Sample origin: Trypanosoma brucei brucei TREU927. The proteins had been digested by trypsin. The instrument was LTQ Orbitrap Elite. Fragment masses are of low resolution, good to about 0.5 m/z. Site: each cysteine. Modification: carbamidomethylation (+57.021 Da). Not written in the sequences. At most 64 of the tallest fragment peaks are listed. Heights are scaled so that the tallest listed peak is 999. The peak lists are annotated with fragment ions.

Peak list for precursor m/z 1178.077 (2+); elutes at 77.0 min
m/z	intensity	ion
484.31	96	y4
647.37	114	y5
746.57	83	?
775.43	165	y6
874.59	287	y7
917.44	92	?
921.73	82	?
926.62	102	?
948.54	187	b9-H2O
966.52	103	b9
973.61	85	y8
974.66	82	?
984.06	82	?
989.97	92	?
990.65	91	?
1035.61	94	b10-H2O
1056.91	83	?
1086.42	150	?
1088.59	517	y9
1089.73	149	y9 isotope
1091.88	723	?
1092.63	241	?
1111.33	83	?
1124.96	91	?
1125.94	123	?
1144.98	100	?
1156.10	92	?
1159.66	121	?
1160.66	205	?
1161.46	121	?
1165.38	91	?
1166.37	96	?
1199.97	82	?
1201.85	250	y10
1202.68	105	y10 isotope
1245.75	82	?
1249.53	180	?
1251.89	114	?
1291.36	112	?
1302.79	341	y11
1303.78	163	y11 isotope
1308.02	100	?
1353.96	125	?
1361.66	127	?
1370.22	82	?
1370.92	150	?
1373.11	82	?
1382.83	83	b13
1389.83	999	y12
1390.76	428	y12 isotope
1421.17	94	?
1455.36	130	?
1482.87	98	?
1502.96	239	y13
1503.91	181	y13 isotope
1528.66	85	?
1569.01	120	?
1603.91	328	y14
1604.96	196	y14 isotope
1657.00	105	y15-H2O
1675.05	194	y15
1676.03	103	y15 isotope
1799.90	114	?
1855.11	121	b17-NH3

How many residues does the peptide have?
Its length is 21 residues.

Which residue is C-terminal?
That is lysine (K).

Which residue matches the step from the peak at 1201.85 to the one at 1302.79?
The distance between the peaks is 100.94, which fits the residue mass of threonine (T), 101.05.

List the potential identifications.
{"LYSMDAATLSTLDVVQYYSSK": "99%"}